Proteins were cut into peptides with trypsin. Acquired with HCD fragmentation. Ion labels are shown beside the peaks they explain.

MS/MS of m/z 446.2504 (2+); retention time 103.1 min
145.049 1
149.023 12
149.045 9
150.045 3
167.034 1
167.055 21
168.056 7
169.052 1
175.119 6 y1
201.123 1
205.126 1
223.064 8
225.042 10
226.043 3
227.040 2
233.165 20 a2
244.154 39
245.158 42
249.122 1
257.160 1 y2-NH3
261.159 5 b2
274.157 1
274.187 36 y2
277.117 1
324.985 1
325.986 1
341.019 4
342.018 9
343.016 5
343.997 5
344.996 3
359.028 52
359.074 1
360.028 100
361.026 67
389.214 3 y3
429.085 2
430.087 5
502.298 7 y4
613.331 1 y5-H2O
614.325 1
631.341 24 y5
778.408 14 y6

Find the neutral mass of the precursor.
The neutral mass is 890.486 Da, from (m/z − 1.00728) × 2.

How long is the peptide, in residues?
Residues: 7.

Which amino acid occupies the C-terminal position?
Arginine, symbol R.

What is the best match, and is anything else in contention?
LFELDVR (prob. 99%)

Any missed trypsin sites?
Missed sites: 0.

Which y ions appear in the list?
y1, y2, y3, y4, y5 and y6.

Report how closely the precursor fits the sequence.
The expected m/z is 446.2504, making the error +0.1 ppm.